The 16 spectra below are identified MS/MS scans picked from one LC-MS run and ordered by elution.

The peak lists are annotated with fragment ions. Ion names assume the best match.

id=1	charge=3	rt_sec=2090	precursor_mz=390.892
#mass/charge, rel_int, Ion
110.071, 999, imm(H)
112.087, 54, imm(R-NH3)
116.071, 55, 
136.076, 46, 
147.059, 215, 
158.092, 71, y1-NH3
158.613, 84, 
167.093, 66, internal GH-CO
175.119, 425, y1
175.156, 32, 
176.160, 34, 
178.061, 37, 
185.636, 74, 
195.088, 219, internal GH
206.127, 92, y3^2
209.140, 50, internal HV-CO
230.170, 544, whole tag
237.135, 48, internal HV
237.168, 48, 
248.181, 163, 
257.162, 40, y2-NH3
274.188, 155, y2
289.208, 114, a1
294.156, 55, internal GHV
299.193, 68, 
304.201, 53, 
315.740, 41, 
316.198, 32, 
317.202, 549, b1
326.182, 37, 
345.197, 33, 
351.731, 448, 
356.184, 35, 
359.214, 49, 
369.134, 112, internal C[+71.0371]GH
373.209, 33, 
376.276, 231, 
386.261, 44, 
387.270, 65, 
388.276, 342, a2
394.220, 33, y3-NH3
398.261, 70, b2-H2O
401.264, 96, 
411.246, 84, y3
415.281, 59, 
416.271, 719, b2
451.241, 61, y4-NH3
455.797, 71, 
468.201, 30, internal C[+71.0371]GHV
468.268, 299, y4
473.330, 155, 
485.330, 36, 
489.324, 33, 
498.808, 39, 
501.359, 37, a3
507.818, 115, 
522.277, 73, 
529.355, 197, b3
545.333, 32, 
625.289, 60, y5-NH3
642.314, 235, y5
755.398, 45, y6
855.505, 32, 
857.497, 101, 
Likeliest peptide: [+229.1629]-SVLC[+71.0371]GHVR (prob. 0.90)

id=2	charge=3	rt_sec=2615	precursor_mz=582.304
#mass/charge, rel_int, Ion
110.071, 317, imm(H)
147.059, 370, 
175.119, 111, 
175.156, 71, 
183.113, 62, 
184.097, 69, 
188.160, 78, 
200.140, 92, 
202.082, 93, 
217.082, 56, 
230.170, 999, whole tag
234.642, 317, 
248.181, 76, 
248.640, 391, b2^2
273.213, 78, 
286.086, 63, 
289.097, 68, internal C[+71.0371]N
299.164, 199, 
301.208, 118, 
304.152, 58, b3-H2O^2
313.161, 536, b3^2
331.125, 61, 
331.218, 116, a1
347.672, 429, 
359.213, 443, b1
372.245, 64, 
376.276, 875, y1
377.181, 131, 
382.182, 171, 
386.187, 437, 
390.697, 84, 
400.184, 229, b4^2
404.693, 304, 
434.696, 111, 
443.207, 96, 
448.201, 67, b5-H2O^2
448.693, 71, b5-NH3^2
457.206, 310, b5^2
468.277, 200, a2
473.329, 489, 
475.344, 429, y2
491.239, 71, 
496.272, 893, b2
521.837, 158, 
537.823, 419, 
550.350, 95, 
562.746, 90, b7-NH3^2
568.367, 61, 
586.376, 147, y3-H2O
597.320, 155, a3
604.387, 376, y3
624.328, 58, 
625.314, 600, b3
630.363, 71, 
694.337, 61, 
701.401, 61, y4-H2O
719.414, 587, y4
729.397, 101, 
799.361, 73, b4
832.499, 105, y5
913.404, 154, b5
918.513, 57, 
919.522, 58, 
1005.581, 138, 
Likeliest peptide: [+229.1629]-EHEC[+71.0371]NIDEVK[+229.1629] (prob. 0.90)

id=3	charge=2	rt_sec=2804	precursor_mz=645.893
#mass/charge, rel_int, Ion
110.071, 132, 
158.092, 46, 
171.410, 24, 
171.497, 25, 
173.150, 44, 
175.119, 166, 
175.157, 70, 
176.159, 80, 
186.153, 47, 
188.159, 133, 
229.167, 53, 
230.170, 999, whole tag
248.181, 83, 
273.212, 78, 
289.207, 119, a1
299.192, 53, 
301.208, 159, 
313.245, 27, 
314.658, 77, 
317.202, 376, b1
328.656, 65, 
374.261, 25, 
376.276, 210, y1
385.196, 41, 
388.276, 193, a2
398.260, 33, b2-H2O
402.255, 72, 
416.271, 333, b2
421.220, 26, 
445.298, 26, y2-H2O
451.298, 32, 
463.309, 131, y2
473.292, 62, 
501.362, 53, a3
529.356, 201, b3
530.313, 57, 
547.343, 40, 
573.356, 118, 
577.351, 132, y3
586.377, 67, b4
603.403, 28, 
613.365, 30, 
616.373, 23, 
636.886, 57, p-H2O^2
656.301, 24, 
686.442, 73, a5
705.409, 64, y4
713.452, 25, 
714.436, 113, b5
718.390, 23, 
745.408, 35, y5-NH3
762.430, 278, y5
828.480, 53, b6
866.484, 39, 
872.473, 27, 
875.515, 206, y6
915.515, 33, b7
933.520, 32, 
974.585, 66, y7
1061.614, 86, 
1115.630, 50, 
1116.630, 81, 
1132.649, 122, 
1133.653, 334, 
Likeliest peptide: (+229.16)-SVLGQNSK(+229.16) (prob. 0.99)
Order not fixed by the main ion series: none

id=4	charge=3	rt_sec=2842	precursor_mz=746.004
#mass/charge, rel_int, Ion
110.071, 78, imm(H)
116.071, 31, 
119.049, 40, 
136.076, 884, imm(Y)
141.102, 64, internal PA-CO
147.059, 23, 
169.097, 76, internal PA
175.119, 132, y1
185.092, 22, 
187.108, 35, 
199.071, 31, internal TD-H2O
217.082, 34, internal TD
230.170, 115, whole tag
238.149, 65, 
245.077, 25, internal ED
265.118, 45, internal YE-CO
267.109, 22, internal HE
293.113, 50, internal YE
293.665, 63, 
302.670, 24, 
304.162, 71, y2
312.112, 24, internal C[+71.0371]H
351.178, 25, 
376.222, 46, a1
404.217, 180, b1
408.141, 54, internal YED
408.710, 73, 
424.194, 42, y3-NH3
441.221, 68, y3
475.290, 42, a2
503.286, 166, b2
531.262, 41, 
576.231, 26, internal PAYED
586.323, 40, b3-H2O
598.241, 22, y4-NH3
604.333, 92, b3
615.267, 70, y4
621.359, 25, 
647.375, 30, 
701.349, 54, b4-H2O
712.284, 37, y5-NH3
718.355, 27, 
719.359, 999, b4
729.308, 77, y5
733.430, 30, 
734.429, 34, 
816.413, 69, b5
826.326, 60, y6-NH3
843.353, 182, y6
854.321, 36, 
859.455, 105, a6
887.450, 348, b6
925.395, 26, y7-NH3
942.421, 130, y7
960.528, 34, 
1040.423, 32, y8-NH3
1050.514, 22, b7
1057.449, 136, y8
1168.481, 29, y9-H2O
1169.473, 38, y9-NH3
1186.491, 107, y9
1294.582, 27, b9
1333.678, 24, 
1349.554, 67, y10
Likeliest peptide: [+229.1629]-C[+71.0371]VTDPAYEDVNNC[+71.0371]HER (prob. 0.90)

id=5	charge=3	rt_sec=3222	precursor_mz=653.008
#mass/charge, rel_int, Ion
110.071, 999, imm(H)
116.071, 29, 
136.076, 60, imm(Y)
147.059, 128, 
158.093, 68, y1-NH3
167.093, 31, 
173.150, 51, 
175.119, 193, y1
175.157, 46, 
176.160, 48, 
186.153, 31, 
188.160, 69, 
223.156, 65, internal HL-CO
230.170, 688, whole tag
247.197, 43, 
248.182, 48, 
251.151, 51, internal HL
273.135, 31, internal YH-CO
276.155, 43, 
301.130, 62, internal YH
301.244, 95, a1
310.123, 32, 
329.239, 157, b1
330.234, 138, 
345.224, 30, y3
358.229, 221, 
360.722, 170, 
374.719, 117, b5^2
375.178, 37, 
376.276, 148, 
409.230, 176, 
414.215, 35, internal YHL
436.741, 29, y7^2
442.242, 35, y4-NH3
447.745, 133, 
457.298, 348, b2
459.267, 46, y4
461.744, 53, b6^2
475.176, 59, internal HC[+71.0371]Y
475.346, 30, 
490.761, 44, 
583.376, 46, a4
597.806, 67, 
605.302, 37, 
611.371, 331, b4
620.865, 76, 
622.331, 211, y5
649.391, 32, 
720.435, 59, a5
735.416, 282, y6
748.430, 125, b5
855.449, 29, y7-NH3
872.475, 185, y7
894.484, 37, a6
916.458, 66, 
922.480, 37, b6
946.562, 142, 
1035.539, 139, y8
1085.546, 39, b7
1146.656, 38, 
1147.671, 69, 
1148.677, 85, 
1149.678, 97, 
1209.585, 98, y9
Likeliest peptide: [+229.1629]-VQPGHC[+71.0371]YHLYNGLR (prob. 0.90)

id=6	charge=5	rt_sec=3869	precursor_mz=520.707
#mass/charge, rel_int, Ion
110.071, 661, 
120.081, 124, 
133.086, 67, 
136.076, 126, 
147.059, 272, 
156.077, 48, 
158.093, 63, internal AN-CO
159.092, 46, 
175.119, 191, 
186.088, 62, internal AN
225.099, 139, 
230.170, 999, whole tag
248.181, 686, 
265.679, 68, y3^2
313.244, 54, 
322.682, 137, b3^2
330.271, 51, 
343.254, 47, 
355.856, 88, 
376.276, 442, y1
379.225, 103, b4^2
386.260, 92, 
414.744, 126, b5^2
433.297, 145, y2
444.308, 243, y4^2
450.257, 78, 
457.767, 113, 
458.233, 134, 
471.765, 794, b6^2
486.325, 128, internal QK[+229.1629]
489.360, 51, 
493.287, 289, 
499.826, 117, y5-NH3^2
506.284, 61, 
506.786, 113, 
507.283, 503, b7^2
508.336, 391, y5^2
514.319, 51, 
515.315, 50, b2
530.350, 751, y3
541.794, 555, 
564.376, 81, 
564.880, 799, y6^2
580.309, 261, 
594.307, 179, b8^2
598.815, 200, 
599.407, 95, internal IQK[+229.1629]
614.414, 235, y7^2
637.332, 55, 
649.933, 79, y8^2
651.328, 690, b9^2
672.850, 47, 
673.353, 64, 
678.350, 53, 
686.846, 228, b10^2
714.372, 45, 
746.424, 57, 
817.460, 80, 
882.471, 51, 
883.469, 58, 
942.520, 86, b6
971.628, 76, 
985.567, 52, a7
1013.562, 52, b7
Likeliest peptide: [+229.1629]-REEIANAC[+71.0371]NAVIQK[+229.1629]PGK[+229.1629] (prob. 0.90)

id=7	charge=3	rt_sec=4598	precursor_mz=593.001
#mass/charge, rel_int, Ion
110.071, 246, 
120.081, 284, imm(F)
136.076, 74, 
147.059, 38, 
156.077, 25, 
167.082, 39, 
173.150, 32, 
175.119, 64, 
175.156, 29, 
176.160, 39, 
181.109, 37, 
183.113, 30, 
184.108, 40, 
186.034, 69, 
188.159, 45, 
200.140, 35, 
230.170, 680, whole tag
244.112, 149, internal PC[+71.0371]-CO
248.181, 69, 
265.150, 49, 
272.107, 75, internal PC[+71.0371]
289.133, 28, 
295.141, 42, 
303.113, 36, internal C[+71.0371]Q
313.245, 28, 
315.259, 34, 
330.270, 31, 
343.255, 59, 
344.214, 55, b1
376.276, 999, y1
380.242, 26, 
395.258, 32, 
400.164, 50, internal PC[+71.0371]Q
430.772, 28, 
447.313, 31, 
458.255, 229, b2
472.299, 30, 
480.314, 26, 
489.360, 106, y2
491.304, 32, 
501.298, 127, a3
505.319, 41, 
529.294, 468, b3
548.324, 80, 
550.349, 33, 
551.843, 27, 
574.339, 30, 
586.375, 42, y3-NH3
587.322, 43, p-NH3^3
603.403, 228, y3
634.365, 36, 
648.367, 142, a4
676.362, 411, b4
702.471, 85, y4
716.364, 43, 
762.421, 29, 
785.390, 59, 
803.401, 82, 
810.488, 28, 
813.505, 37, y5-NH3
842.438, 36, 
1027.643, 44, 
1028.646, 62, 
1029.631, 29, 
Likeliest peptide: [+229.1629]-NNAFPC[+71.0371]QVNIK[+229.1629] (prob. 0.90)

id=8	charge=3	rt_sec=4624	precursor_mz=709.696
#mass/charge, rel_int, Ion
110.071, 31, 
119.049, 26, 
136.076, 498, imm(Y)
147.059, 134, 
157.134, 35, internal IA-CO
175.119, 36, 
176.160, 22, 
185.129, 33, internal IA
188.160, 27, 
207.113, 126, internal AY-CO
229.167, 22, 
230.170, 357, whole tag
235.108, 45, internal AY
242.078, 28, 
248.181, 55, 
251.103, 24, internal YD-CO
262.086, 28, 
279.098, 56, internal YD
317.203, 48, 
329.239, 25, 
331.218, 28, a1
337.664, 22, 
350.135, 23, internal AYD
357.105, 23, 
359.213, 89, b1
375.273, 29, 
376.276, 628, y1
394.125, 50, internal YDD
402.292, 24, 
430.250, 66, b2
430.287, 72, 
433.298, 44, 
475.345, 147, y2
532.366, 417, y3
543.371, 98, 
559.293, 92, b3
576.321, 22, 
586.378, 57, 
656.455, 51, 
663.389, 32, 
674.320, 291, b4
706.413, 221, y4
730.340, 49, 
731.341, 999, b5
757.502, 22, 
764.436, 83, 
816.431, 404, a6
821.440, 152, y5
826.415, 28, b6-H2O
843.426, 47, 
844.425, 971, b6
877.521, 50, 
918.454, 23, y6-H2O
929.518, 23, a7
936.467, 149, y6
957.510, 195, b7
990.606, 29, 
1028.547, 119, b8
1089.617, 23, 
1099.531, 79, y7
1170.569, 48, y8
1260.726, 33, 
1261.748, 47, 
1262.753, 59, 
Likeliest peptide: [+229.1629]-EAEDGIIAYDDC[+71.0371]GVK[+229.1629] (prob. 0.90)

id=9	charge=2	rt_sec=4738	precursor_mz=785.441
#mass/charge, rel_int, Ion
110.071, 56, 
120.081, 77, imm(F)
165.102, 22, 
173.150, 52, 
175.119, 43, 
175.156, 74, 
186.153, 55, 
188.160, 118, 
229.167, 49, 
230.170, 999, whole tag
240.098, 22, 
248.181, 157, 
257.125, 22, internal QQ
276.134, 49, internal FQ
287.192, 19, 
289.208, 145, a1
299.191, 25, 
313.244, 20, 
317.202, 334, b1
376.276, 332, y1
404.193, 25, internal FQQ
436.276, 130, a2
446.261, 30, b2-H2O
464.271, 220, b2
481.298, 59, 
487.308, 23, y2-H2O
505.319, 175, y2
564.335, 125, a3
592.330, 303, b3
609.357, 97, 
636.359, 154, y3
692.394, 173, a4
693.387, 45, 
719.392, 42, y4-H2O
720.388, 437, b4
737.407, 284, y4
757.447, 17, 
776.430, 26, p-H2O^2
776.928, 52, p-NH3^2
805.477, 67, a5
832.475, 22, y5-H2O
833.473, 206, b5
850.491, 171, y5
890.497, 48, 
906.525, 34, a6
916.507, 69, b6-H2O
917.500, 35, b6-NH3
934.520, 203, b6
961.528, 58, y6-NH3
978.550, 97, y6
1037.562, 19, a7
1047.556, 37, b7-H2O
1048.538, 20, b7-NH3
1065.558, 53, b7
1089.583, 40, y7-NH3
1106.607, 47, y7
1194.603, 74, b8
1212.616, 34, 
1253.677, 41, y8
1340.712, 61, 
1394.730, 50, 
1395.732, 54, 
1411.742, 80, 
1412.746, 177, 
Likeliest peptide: (+229.16)-SFQQLTMEK(+229.16) (prob. 0.99)
Order not fixed by the main ion series: none

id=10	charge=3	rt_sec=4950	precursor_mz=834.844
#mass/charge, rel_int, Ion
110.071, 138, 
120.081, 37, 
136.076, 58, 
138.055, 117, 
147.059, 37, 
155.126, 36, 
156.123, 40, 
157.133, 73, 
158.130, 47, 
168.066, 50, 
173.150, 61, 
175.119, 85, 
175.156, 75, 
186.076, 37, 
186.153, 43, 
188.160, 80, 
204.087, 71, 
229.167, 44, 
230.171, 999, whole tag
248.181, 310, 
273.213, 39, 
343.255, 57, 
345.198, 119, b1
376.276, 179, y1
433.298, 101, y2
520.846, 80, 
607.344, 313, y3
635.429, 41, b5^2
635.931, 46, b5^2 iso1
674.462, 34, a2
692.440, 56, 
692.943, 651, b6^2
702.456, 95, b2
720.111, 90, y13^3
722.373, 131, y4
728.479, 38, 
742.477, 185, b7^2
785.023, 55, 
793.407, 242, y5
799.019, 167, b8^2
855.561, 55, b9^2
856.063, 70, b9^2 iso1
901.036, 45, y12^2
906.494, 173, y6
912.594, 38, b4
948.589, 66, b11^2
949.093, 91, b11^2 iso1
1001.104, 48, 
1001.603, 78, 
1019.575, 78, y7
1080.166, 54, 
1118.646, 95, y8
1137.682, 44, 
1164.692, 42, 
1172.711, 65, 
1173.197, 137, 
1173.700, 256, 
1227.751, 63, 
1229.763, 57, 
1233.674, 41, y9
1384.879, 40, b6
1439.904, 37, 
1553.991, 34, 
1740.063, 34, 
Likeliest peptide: [+229.1629]-DK[+229.1629]PLK[+229.1629]DVIIADC[+71.0371]GK[+229.1629] (prob. 0.90)

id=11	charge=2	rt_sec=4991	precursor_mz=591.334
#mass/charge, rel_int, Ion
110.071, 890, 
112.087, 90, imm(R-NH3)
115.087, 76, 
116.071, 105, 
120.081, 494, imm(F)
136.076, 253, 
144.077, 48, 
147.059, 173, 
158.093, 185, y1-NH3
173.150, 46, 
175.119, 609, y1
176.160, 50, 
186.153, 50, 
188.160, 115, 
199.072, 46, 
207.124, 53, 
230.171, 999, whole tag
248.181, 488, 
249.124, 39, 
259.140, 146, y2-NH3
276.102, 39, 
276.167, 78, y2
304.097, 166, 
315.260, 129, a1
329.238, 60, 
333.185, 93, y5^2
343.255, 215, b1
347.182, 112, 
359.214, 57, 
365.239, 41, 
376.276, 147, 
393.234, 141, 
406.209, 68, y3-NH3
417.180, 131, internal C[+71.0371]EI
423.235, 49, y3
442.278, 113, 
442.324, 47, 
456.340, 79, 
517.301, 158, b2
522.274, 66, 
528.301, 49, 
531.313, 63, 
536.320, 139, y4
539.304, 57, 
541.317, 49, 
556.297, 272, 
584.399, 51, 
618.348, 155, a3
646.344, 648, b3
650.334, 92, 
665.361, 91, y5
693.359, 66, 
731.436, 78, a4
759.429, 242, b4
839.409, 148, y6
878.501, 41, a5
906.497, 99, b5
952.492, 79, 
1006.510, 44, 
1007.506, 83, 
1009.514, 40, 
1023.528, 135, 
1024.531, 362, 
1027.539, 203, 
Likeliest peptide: [+229.1629]-LC[+71.0371]EIFTR (prob. 0.90)

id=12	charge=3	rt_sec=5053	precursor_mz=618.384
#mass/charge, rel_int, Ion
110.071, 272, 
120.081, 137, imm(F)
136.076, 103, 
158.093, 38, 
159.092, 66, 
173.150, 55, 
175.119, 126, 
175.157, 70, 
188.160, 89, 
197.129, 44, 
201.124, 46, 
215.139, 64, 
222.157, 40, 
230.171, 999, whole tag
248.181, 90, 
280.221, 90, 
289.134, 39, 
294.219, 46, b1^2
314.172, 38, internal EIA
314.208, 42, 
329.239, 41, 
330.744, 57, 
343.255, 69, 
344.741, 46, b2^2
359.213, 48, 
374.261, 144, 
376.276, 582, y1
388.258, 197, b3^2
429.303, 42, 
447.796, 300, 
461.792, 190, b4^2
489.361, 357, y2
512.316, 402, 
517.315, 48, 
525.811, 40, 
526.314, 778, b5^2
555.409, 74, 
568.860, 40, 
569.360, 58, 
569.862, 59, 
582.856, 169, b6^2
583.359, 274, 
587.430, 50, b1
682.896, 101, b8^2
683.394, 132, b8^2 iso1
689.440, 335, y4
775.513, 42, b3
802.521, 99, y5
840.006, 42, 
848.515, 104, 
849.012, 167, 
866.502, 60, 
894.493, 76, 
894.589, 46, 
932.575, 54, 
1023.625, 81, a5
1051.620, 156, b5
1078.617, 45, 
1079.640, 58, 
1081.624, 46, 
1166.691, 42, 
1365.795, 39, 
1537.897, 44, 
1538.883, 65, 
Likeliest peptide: (+229.16)-K(+229.16)TSFEIAELK(+229.16) (prob. 0.99)
Order not fixed by the main ion series: A7-E8

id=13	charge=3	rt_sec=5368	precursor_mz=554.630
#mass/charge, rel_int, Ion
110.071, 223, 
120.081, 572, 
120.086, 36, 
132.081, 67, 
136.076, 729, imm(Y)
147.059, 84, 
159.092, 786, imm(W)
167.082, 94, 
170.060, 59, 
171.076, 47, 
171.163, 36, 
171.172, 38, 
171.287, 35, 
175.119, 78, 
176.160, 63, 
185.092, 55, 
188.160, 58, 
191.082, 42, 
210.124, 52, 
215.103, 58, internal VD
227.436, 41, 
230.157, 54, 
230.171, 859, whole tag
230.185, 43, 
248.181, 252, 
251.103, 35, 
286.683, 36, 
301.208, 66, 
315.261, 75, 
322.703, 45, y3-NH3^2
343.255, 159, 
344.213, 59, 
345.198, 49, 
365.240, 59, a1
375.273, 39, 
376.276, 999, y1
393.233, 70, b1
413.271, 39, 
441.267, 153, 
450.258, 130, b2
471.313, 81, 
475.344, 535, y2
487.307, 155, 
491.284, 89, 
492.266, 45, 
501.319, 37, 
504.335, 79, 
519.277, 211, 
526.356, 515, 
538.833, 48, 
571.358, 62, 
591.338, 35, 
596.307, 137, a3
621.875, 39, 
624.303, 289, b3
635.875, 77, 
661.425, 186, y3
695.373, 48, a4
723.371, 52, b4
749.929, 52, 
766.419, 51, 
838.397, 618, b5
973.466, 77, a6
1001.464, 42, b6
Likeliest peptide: [+229.1629]-YGC[+71.0371]VDYWVK[+229.1629] (prob. 0.90)

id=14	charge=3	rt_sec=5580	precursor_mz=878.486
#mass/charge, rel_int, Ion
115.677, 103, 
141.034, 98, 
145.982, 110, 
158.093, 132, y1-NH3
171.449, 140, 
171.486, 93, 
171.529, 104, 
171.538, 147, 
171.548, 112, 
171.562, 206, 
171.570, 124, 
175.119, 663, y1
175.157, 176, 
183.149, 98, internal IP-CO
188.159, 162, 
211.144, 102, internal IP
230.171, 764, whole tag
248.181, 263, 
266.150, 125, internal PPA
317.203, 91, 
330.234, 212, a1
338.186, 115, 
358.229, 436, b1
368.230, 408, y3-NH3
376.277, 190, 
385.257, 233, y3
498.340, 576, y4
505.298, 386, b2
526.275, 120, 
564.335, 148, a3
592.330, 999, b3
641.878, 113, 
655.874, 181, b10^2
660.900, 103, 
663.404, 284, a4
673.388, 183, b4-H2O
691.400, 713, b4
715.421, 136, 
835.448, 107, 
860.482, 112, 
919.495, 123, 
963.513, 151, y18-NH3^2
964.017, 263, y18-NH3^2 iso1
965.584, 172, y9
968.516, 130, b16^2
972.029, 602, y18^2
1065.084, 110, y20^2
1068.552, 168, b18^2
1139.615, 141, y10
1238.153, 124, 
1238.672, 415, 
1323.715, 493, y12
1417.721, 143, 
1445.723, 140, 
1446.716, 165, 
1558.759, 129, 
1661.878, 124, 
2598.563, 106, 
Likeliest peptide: [+229.1629]-QFSVPPAPTRPSC[+71.0371]PAVAEIPLR (prob. 0.90)

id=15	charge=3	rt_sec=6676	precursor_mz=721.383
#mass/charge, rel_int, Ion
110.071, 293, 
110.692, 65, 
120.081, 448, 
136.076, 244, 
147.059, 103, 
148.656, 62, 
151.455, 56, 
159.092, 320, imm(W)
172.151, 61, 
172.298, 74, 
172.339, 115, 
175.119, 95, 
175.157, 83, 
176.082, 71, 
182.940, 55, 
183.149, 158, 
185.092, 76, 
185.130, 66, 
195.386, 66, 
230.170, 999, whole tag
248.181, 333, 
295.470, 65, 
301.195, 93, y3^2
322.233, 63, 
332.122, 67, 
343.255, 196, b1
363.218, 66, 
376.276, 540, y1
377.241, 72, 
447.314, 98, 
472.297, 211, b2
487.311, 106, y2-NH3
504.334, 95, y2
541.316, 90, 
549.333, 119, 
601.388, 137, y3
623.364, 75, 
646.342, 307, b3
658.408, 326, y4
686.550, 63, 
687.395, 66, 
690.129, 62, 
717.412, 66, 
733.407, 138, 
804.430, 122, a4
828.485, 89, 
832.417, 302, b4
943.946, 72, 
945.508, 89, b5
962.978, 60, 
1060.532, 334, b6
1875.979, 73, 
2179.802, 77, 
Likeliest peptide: [+229.1629]-LEC[+71.0371]WIDPLSM[+15.9949]GPQK[+229.1629] (prob. 0.90)

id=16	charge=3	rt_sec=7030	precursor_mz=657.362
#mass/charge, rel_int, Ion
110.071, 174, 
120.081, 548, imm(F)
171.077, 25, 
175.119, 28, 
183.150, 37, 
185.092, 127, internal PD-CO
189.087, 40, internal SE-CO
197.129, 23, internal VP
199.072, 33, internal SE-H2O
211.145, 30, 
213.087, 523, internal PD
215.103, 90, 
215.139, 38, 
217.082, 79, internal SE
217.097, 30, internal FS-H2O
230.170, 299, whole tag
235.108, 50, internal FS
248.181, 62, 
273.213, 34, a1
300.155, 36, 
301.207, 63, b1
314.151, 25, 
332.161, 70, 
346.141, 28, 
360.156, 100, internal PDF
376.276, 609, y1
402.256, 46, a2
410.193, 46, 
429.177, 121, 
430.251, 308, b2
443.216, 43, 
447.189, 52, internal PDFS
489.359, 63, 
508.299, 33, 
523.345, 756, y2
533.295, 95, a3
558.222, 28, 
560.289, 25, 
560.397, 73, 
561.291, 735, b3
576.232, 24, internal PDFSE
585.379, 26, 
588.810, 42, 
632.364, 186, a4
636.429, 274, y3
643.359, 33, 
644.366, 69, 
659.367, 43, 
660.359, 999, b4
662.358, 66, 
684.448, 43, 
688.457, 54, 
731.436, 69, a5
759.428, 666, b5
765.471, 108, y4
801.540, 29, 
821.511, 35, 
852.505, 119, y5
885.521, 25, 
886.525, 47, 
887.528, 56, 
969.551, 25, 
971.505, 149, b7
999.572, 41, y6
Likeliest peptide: (+229.16)-AEMVVPDFSELFK(+229.16) (prob. 0.99)
Order not fixed by the main ion series: P6-D7

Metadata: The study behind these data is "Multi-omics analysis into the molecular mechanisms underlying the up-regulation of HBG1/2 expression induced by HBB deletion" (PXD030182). Taxon: Homo sapiens. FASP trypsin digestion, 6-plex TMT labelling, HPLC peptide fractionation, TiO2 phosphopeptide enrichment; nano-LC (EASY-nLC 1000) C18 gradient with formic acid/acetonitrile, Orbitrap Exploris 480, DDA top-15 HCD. Sample conditions: strain: HUDEP2; material: cells; mixed conditions: wild type and HBB knockout. Cleavage enzyme: trypsin. Fragmented using HCD.